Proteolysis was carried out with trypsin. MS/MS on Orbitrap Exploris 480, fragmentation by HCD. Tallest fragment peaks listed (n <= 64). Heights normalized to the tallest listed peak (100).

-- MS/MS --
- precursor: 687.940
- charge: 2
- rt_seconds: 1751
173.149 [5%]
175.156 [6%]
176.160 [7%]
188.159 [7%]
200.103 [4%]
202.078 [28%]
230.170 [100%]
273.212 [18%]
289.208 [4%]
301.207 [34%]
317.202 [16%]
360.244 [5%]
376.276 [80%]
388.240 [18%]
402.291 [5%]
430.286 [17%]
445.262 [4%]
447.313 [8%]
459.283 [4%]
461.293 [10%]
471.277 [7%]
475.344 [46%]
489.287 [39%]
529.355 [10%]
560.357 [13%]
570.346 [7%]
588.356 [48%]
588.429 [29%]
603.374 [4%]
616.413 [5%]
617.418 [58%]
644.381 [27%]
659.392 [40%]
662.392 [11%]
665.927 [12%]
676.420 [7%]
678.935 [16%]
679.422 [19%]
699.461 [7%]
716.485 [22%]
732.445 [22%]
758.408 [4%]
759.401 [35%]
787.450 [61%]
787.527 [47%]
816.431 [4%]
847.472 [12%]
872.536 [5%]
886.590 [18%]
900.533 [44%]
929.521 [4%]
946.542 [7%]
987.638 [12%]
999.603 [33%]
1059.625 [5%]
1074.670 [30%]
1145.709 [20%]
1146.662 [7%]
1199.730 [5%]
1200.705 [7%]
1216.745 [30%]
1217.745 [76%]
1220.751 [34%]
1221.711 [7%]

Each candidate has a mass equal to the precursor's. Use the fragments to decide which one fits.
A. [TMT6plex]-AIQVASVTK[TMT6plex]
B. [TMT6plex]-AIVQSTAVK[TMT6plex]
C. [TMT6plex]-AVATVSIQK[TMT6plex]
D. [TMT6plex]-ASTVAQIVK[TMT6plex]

Option D, [TMT6plex]-ASTVAQIVK[TMT6plex]. Totals of matched b and y ions: 4 for A, 6 for B, 5 for C and 16 for D.

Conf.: 99%
Peak annotations: int AQ (200.103), intact tag (230.170), a1 (273.212), b1 (301.207), a2 (360.244), y1 (376.276), b2 (388.240), a3 (461.293), b3-H2O (471.277), y2 (475.344), b3 (489.287), a4 (560.357), b4-H2O (570.346), b4 (588.356), y3 (588.429), b5 (659.392), precursor-H2O²⁺ (678.935), precursor-NH3²⁺ (679.422), y4-NH3 (699.461), y4 (716.485), b6 (787.450), y5 (787.527), a7 (872.536), y6 (886.590), b7 (900.533), y7 (987.638), b8 (999.603), y8 (1074.670)